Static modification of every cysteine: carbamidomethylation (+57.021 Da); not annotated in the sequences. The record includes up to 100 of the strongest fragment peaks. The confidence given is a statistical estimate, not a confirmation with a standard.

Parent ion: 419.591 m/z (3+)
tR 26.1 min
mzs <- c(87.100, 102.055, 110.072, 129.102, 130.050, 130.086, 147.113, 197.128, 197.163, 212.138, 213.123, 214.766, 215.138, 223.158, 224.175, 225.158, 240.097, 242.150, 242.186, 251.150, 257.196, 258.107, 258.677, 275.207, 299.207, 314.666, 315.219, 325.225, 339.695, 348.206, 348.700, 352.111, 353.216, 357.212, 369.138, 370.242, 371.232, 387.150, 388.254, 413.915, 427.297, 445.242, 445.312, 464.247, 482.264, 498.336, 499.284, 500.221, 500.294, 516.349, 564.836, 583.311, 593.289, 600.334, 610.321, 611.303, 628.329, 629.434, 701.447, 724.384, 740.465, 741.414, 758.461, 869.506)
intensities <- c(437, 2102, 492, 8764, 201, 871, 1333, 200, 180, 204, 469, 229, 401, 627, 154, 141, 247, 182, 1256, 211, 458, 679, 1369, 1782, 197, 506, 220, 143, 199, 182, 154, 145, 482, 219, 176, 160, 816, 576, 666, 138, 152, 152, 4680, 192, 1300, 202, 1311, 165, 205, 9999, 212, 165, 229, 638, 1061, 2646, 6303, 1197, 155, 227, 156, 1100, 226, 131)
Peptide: KLEQEIAGLKK
Reliability: confident
Modified residues: none
Chemical formula: C56H101N15O17
Monoisotopic mass: 1255.7500 Da
Matched intensity: 89%
Bond coverage: 9 of 10
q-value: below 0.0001
Measured neutral mass: 1255.751 Da
Residues the ladder does not order: G8-L9
Fragment assignments: 102.055: imm. E, 129.102: y1-H2O, 130.086: y1-NH3, 147.113: y1, 223.158: y4^2, 224.175: b2-H2O, 225.158: b2-NH3, 240.097: int EQ-H2O, 242.150: int IAG, 242.186: b2, 257.196: y2-H2O, 258.107: int EQ, 258.677: y5^2, 275.207: y2, 299.207: int GLK, 314.666: b5^2, 315.219: y6^2, 353.216: b3-H2O, 369.138: int EQE-H2O, 370.242: int AGLK, 371.232: b3, 387.150: int EQE, 413.915: precursor-NH3^3, 445.312: y4, 482.264: b4-NH3, 499.284: b4, 516.349: y5, 564.836: y10^2, 600.334: a5, 610.321: b5-H2O, 611.303: b5-NH3, 628.329: b5, 629.434: y6, 724.384: b6-NH3, 740.465: y7-H2O, 741.414: b6, 869.506: y8-NH3

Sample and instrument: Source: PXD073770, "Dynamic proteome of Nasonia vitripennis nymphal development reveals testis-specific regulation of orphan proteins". The sample was prepared from Nasonia vitripennis. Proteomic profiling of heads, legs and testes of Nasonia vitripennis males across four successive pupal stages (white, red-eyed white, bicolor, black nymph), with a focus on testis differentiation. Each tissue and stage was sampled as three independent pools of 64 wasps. The proteins had been digested by trypsin. MS/MS acquired on Q Exactive HF.